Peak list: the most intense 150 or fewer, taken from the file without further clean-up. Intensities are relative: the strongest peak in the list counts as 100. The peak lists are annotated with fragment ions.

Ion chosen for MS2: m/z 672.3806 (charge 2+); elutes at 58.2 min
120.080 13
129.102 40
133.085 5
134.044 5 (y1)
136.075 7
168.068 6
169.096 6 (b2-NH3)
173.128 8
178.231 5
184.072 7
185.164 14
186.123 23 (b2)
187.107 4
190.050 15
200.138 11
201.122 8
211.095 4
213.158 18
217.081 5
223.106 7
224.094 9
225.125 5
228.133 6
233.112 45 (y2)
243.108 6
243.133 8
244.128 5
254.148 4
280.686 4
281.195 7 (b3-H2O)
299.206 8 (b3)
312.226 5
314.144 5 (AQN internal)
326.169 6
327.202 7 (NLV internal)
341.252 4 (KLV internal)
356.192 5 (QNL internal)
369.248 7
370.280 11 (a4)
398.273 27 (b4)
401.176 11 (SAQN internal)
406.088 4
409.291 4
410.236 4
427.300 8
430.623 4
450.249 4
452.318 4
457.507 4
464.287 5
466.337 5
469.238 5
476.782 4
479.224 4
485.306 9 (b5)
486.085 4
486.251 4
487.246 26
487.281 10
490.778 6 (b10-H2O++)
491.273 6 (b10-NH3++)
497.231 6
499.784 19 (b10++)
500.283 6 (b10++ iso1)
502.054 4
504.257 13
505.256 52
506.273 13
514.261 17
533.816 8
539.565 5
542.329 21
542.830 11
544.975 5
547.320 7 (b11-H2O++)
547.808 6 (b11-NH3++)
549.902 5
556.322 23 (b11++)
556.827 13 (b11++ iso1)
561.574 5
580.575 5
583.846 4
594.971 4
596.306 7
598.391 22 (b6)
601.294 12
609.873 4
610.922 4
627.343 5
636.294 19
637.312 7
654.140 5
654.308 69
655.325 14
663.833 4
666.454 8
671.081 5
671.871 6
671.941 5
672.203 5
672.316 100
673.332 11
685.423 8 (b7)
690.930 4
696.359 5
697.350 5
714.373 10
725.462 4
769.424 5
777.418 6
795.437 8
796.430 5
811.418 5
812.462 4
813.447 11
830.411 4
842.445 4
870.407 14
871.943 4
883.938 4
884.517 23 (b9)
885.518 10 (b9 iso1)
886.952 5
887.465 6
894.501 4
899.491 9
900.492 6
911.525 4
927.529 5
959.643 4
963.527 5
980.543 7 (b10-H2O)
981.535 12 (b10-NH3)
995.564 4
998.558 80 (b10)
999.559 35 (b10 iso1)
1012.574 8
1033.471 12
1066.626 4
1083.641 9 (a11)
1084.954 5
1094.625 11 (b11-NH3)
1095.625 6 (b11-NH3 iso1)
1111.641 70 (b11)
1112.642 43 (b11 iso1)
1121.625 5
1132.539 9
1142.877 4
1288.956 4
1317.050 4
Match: GKLVSLSAQNLVD [98%]
Formula: C58H102N16O20
Theoretical neutral mass: 1342.7456 Da
Backbone bonds with an ion: 10 of 12
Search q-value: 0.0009
Precursor neutral mass: 1342.747 Da

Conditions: Biological source: Homo sapiens. Experimental condition: material: tumor tissue; clinical group: clear cell renal cell carcinoma; extract: HLA class II peptides (Tü39 and L243 immunoprecipitation). Sample preparation did not include digestion with a protease. The peptide ions were fragmented by HCD; the mass spectrometer was LTQ Orbitrap.